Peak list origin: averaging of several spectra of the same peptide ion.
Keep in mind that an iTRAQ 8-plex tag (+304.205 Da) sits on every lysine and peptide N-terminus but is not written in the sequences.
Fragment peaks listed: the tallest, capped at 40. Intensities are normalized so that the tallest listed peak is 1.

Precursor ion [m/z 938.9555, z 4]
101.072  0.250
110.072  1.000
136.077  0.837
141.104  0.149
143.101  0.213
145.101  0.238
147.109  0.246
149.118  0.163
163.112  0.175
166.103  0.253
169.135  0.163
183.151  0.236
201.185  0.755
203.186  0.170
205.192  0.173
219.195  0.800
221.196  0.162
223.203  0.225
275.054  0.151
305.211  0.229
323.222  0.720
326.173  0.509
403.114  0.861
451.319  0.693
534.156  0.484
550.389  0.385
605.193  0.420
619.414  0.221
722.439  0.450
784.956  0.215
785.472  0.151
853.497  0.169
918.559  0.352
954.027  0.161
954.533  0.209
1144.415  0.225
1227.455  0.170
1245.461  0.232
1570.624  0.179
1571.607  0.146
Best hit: C[Pyro-carbamidomethyl]MQMAMHGVDTPIDYLNSHGTSTPVGDVK (0.60)
Peaks accounted for:
m/z 101.072: imm. Q
m/z 110.072: imm. H
m/z 136.077: imm. Y
m/z 305.211: tag ion
m/z 326.173: int. PID
m/z 451.319: y1
m/z 550.389: y2
m/z 722.439: y4
m/z 918.559: y6

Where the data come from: Material from Escherichia coli was analysed. The fragments were produced by HCD.